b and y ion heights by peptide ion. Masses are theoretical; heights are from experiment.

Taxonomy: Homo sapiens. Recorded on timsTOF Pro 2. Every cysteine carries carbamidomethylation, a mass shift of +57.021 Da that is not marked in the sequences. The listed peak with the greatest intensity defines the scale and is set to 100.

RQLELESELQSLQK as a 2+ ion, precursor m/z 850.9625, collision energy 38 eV
"475.287","31" [y4]
"527.294","26" [b4]
"716.430","64" [y6]
"769.420","64" [b6]
"845.473","74" [y7]
"856.452","100" [b7]
"932.505","62" [y8]
"985.495","66" [b8]
"1226.638","31" [b10]
"1313.670","60" [b11]
"1426.754","20" [b12]
"1554.812","37" [b13]

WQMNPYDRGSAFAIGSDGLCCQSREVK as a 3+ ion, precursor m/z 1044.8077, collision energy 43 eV
"446.186","68" [b3]
"618.357","55" [y5]
"935.372","73" [b7]
"1099.526","77" [y20^2+]
"1351.609","50" [y11]
"1409.639","100" [y25^2+]

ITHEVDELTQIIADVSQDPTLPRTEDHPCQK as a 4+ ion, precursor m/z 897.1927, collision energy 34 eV
"352.198","37" [b3]
"469.235","43" [b8^2+]
"481.241","27" [b4]
"519.759","50" [b9^2+]
"580.309","46" [b5]
"583.788","100" [b10^2+]
"634.296","63" [y10^2+]
"640.330","57" [b11^2+]
"669.314","4" [y5]
"695.336","54" [b6]
"696.872","85" [b12^2+]
"732.391","44" [b13^2+]
"789.888","40" [y13^2+]
"789.904","73" [b14^2+]
"824.378","44" [b7]
"839.438","63" [b15^2+]
"847.402","43" [y14^2+]
"882.954","79" [b16^2+]
"911.431","47" [y15^2+]
"937.463","24" [b8]
"946.984","40" [b17^2+]
"954.947","36" [y16^2+]
"1004.481","52" [y17^2+]
"1004.497","47" [b18^2+]
"1038.510","35" [b9]
"1061.995","79" [y18^2+]
"1097.513","68" [y19^2+]
"1154.055","44" [y20^2+]
"1160.089","54" [b21^2+]
"1166.569","42" [b10]
"1279.653","22" [b11]

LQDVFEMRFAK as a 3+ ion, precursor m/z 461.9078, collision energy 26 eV
"357.177","88" [b3]
"365.218","57" [y3]
"464.739","64" [y7^2+]
"514.273","60" [y8^2+]
"521.319","58" [y4]
"571.787","100" [y9^2+]
"635.816","64" [y10^2+]
"652.360","28" [y5]
"781.403","35" [y6]
"928.471","46" [y7]
"1142.566","36" [y9]

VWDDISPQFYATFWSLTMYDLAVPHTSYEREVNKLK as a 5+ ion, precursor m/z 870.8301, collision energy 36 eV
"401.182","72" [b3]
"502.335","52" [y4]
"516.209","59" [b4]
"629.293","43" [b5]
"683.870","63" [y11^2+]
"716.325","61" [b6]
"800.926","60" [y13^2+]
"813.378","57" [b7]
"850.460","66" [y14^2+]
"885.979","80" [y15^2+]
"941.436","39" [b8]
"942.521","46" [y16^2+]
"1000.034","88" [y17^2+]
"1081.566","95" [y18^2+]
"1088.505","43" [b9]
"1147.086","100" [y19^2+]
"1197.610","59" [y20^2+]
"1251.568","19" [b10]
"1254.152","78" [y21^2+]
"1297.668","54" [y22^2+]
"1322.605","59" [b11]
"1390.707","28" [y23^2+]
"1423.653","51" [b12]

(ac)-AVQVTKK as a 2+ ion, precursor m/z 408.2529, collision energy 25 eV
"213.123","32" [b2]
"275.208","32" [y2]
"341.182","28" [b3]
"475.324","54" [y4]
"541.298","21" [b5]
"603.382","100" [y5]
"702.451","31" [y6]

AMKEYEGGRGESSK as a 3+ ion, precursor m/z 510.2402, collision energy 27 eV
"321.177","75" [y3]
"389.196","91" [y8^2+]
"460.222","42" [b4]
"535.249","96" [y10^2+]
"599.770","6" [y11^2+]
"604.772","68" [b11^2+]
"623.286","52" [b5]
"648.288","48" [b12^2+]
"663.818","34" [y12^2+]
"691.804","92" [b13^2+]
"729.338","100" [y13^2+]
"752.328","12" [b6]
"777.385","40" [y8]
"906.428","12" [y9]
"1069.491","32" [y10]
"1198.533","48" [y11]

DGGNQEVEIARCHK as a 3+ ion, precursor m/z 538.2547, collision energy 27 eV
"344.120","48" [b4]
"472.179","84" [b5]
"506.771","70" [y8^2+]
"571.293","89" [y9^2+]
"600.303","62" [y4]
"635.322","100" [y10^2+]
"671.341","90" [y5]
"692.344","65" [y11^2+]
"720.854","66" [y12^2+]
"749.365","78" [y13^2+]
"829.332","43" [b8]
"913.467","82" [y7]
"1012.536","44" [y8]

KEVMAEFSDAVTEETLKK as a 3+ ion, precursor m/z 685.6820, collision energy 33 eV
"258.145","5" [b2]
"275.208","19" [y2]
"357.213","7" [b3]
"424.740","29" [y7^2+]
"474.274","22" [y8^2+]
"488.254","19" [b4]
"489.340","15" [y4]
"509.793","23" [y9^2+]
"519.234","29" [b9^2+]
"554.753","19" [b10^2+]
"559.291","15" [b5]
"610.822","10" [y11^2+]
"618.382","23" [y5]
"654.811","19" [b12^2+]
"684.356","5" [y12^2+]
"688.333","35" [b6]
"747.425","35" [y6]
"748.878","14" [y13^2+]
"784.396","18" [y14^2+]
"834.377","8" [b15^2+]
"835.402","16" [b7]
"848.472","100" [y7]
"890.919","22" [b16^2+]
"899.451","27" [y16^2+]
"922.434","10" [b8]
"947.541","13" [y8]
"954.967","19" [b17^2+]
"963.972","15" [y17^2+]
"1018.578","10" [y9]
"1037.461","2" [b9]
"1108.498","14" [b10]
"1133.605","12" [y10]
"1207.566","22" [b11]
"1220.637","9" [y11]

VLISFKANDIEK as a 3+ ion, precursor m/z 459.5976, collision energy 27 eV
"213.160","22" [b2]
"276.155","14" [y2]
"389.239","10" [y3]
"409.224","32" [y7^2+]
"482.759","21" [y8^2+]
"494.777","17" [b9^2+]
"504.266","13" [y4]
"526.275","100" [y9^2+]
"582.817","47" [y10^2+]
"618.309","16" [y5]
"639.359","21" [y11^2+]
"689.346","41" [y6]
"817.441","35" [y7]
"964.510","16" [y8]
"988.546","11" [b9]
"1051.542","18" [y9]

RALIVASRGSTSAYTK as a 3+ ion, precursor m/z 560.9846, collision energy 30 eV
"248.160","53" [y2]
"434.280","22" [b8^2+]
"454.314","45" [b4]
"553.382","24" [b5]
"600.346","89" [b12^2+]
"635.865","65" [b13^2+]
"717.397","100" [b14^2+]
"767.920","43" [b15^2+]
"814.394","14" [y8]